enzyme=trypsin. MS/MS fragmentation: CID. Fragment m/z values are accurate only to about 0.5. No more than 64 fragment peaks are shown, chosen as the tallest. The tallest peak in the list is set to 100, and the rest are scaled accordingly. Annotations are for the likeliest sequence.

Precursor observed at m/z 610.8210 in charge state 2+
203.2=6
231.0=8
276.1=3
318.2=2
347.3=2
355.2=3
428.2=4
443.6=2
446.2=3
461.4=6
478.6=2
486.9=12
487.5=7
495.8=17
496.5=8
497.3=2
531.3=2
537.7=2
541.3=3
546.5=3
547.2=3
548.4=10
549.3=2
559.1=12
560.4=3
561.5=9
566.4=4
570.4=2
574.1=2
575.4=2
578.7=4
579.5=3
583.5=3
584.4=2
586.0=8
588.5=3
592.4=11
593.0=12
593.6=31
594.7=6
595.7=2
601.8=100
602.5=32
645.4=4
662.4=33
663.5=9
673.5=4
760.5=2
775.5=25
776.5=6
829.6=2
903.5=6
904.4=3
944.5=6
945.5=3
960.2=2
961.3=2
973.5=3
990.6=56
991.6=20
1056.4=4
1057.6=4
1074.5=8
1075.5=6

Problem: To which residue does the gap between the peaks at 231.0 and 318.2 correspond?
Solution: Subtraction gives 87.2, which matches the residue mass of serine (S) (87.0).

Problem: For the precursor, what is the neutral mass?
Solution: The expression (m/z − 1.00728) × 2 evaluates to 1219.627 Da.

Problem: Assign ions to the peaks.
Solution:
203.2 a2
231.0 b2
318.2 b3
428.2 b4-H2O
446.2 b4
461.4 y5
486.9 y10-H2O++
495.8 y10++
541.3 b5-H2O
548.4 y6
549.3 y6 isotope
559.1 b5
561.5 y11++
601.8 precursor-H2O++
662.4 y7
663.5 y7 isotope
673.5 b6
760.5 b7
775.5 y8
776.5 y8 isotope
903.5 y9
944.5 b10-NH3
945.5 b10-NH3 isotope
973.5 y10-NH3
990.6 y10
991.6 y10 isotope
1056.4 b11-H2O
1057.6 b11-NH3
1074.5 b11
1075.5 b11 isotope

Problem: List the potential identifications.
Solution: VMSQINSGSGIK 0.99